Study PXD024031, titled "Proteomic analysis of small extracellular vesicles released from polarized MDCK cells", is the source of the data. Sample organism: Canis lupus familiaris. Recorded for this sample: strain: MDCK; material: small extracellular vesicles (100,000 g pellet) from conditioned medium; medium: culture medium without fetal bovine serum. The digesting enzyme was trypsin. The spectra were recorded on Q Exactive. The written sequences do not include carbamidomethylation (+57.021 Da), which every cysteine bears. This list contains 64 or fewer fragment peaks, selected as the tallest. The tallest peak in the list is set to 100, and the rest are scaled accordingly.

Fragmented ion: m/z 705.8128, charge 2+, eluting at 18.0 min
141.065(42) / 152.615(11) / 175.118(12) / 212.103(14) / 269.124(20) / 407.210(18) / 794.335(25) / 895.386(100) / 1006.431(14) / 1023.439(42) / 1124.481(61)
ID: GTQTQTEEEMTR
How sure: confident
Other contenders: -
Elemental formula: C54H91N17O25S | Matched intensity: 93% | Backbone bonds with an ion: 6 of 11 | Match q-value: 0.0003 | Organism: Canis lupus | Measured neutral mass: 1409.611 Da
Explained peaks:
  895.386 y7
  1124.481 y9
  1023.439 y8
  141.065 b2-H2O
  794.335 y6
  269.124 b3-H2O
  407.210 y3
  1006.431 y8-NH3
  175.118 y1